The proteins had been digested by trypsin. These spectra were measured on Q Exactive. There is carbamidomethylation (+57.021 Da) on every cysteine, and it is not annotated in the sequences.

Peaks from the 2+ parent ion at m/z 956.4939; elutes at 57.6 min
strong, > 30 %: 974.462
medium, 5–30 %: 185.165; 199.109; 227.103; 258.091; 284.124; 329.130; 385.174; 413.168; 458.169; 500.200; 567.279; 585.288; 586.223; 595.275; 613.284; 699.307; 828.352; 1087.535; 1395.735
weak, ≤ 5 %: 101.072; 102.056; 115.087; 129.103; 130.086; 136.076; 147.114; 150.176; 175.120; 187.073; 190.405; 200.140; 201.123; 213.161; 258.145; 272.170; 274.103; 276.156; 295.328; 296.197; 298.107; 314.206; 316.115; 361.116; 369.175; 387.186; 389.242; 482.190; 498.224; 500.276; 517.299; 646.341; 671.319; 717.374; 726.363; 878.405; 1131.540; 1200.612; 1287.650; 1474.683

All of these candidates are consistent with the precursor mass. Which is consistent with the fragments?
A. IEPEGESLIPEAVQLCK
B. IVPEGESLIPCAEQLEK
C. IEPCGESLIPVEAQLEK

Answer: B, IVPEGESLIPCAEQLEK.

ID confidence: 99%
Interpreted peaks: 147.114: y1, 276.156: y2, 389.242: y3, 517.299: y4, 646.341: y5, 717.374: y6, 974.462: y8, 1087.535: y9, 1200.612: y10, 1287.650: y11, 213.161: b2, 129.103: y1-H2O, 130.086: y1-NH3, 258.145: y2-H2O, 500.276: y4-NH3, 185.165: a2, 274.103: int(GES), 284.124: int(PEG), 296.197: int(SLI-H2O), 314.206: int(SLI), 316.115: int(EGE), 329.130: int(PCA), 361.116: int(CAE), 387.186: int(GESL), 413.168: int(PEGE), 458.169: int(PCAE), 500.200: int(PEGES), 613.284: int(PEGESL), 101.072: imm(Q), 102.056: imm(E)